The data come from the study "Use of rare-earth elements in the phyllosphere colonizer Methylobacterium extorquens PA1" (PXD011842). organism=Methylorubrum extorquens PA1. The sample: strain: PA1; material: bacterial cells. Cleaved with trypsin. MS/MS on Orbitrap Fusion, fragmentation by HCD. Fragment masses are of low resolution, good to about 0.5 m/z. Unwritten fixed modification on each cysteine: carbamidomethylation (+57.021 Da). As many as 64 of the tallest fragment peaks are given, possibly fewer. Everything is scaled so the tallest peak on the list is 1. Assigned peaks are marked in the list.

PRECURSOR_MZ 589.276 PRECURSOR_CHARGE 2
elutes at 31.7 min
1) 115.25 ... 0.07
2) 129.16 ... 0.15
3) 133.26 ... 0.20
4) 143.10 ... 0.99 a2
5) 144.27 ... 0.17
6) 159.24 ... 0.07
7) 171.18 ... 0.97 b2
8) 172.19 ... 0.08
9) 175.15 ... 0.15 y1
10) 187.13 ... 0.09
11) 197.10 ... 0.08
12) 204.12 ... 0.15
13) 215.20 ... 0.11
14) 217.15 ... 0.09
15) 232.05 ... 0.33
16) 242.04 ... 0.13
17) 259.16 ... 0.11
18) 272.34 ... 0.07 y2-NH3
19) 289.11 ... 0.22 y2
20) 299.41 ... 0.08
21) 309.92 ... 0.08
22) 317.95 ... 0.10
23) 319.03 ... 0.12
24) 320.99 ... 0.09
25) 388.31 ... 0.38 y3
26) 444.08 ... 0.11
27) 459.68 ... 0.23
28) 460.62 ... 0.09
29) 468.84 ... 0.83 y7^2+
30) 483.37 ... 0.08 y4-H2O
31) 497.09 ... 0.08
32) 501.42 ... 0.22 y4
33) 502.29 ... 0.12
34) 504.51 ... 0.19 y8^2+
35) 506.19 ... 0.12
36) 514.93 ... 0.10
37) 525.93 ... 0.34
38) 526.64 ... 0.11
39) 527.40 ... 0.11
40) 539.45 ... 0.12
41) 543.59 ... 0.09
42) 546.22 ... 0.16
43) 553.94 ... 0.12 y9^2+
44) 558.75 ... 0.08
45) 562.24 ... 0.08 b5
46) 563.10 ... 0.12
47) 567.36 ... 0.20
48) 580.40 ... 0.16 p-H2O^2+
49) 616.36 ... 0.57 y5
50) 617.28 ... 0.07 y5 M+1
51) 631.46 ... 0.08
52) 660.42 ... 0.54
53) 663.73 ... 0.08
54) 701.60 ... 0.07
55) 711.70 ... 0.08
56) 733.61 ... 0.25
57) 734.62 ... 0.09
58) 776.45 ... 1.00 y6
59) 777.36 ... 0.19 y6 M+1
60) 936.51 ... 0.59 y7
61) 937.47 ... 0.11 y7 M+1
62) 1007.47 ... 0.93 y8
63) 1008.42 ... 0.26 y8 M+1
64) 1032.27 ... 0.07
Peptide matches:
  AVACCDLVNR (prob. 99%)
Modifications: only the fixed ones | Intensity explained: 59% | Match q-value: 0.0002 | Neutral mass: 1176.537 Da